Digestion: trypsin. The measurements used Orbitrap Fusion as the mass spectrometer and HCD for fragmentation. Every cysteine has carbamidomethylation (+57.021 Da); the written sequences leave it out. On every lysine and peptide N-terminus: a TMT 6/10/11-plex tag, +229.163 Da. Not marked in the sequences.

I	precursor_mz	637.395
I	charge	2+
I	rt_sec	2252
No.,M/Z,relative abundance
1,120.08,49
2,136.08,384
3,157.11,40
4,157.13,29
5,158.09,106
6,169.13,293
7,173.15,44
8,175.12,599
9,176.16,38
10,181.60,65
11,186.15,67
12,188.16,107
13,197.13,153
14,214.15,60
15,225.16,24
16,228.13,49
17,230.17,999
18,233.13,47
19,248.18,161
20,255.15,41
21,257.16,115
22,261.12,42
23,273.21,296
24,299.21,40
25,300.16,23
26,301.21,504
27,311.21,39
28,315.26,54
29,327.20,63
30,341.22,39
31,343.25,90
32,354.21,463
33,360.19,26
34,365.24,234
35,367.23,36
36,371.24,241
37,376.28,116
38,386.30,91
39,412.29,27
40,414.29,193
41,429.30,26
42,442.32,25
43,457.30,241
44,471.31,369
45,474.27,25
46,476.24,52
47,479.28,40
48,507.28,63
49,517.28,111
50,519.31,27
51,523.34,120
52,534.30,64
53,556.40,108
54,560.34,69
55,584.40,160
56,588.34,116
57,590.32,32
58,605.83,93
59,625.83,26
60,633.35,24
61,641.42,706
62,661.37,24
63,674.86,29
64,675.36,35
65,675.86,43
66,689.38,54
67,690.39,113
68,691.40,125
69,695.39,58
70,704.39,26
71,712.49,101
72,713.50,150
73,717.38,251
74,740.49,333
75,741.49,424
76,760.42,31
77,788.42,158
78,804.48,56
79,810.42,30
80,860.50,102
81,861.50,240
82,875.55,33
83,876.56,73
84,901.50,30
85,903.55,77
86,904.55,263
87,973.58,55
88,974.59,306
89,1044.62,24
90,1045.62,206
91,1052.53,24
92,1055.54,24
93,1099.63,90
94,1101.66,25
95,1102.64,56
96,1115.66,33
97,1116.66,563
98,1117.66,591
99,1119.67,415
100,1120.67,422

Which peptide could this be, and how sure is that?
1) ALGIGVYPVR (very high)

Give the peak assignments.
Y immonium	136.08
y1-H2O	157.11
y1-NH3	158.09
y1	175.12
internal GIG	228.13
intact tag	230.17
y2-NH3	257.16
a1	273.21
b1	301.21
internal GIGV	327.20
internal LGIG	341.22
y3-NH3	354.21
internal VYP	360.19
y3	371.24
a2	386.30
b2	414.29
b3	471.31
y4-NH3	517.28
y4	534.30
a4	556.40
b4	584.40
b5	641.42
y6	690.39
a6	712.49
b6	740.49
y8	860.50
a7	875.55
b7	903.55
y9	973.58

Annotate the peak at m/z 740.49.
m/z 740.49 is identified as b6, representing the first 6 residues (ALGIGV), charge 1+.

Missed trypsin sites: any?
Zero missed sites.

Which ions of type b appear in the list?
b1, b2, b3, b4, b5, b6 and b7.

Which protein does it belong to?
Membrane-associated phosphatidylinositol transfer protein 1 (Pitpnm1, Q5U2N3), residues 988 to 997.